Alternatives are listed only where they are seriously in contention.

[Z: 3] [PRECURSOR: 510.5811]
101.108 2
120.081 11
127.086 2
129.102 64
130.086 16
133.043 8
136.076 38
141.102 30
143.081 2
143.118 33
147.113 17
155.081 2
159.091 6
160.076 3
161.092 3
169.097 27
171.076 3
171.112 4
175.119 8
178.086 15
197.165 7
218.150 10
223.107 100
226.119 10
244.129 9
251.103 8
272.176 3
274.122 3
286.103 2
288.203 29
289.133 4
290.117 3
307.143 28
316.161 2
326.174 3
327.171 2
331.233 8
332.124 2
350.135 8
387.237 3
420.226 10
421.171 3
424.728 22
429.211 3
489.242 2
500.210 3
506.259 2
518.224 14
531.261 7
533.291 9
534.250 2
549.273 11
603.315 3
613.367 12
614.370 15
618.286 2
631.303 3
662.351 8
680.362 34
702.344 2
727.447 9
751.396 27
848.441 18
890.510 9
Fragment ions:
ion	m/z
y(1) +K	147.113
y(2) +C[+57.0215]	307.143
y(3) +I	420.226
y(4) +E	549.273
y(5) +I	662.351
y(6) +W	848.441
y(6)++	424.728
b(2) +SY	251.103
y(1)-H2O	129.102
y(1)-NH3	130.086
y(2)-H2O	289.133
y(2)-NH3	290.117
y(4)-H2O	531.261
b(4)-H2O	421.171
a(2)	223.107
int WIE	429.211
imm K	101.108
imm C(cam)	133.043
imm Y	136.076
imm W	159.091
Possible identities:
1. SYSTDKWIEIC[+57.0215]K | confident, 99%
Modifications: carbamidomethylation on C11; Chemical formula: C68H104N16O22S; Mass error: -1.1 ppm; Matched intensity: 49%; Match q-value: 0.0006; Protein: Citrate synthase, mitochondrial (cit-1, P34085); Protein's organism: Neurospora crassa; Order not shown by the fragments: S1-Y2, S3-K6

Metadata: Origin (species): Neurospora crassa. Sample details: strain: FGSC 2489; genotype: wild type; medium: Vogel's salts, pre-grown on 2% sucrose; treatment: glucomannodextrins; dose: 2 mM; time: 2 minute. The proteins underwent trypsin digestion. Spectrometer: Q Exactive.